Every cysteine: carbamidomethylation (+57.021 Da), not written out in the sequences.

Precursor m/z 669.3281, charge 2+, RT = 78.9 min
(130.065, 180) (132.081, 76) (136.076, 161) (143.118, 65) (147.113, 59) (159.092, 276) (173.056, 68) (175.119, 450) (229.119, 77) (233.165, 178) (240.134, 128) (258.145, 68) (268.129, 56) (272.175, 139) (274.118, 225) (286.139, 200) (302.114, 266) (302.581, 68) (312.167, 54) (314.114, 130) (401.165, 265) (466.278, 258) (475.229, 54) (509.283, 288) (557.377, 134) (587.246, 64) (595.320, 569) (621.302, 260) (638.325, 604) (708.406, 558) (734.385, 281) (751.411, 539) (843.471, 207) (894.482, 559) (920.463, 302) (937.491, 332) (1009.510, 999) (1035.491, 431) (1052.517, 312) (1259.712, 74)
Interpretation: DGIDWIEYK(+43.01)R, 85%
Modified residues: carbamylation on K9 | Formula: C60H88N16O19 | Calculated monoisotopic mass: 1336.6412 Da | Mass error: +0.4 ppm | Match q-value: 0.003 | Stretches of unproven order: D1-G2, Y8-K9
Identified fragments:
y1: 175.119
y3: 509.283
y4: 638.325
y5: 751.411
y6: 937.491
y7: 1052.517
b2: 173.056
b3: 286.139
b4: 401.165
b5: 587.246
y4-17: 621.302
y5-17: 734.385
y6-17: 920.463
y7-17: 1035.491
b3-18: 268.129
a3: 258.145
internal-ID: 229.119
internal-DW-28: 274.118
internal-DW: 302.114
Imm-Y: 136.076
Imm-W: 159.092

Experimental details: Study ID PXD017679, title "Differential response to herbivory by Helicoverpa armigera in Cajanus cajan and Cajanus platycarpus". organism=Cajanus cajan. Proteolysis: trypsin. Instrument | Q Exactive HF.